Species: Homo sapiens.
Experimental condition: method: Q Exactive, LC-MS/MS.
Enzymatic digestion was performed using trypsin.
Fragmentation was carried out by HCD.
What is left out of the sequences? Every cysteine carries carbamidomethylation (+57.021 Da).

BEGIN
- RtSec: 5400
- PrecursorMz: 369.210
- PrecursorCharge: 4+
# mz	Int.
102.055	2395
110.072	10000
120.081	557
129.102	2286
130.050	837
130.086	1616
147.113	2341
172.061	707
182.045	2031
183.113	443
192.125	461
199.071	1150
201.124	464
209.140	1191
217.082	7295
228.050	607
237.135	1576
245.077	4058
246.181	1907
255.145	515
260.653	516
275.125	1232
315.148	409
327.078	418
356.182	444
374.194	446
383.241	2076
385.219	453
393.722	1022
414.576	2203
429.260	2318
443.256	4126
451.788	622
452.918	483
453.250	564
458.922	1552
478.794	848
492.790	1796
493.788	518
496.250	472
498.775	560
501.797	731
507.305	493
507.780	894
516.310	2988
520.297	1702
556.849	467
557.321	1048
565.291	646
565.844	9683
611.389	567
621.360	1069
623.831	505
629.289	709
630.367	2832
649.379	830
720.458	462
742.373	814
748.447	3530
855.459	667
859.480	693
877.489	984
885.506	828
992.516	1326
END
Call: VN[Deamidated]EVERLIHHVK (confidence 99%)
Mods: deamidation on N2; Molecular formula: C65H108N20O19; Protein: Amine oxidase [flavin-containing] B (MAOB, P27338); Protein's organism: Homo sapiens
Peak identities: 110.07 [immonium H] | 565.84 [y9++] | 217.08 [internal N[Deamidated]E-CO] | 245.08 [internal N[Deamidated]E] | 516.31 [y8++] | 630.37 [y10++] | 102.06 [immonium E] | 147.11 [y1] | 129.10 [y1-H2O] | 383.24 [y3] | 246.18 [y2] | 520.30 [y4] | 130.09 [y1-NH3] | 237.14 [internal HV] | 458.92 [y11+++] | 275.13 [internal HH] | 209.14 [internal HV-CO] | 621.36 [y10-H2O++] | 451.79 [y7++] | 260.65 [y4++] | 507.31 [y8-H2O++] | 192.13 [y3++] | 385.22 [internal VER] | 374.19 [internal HHV]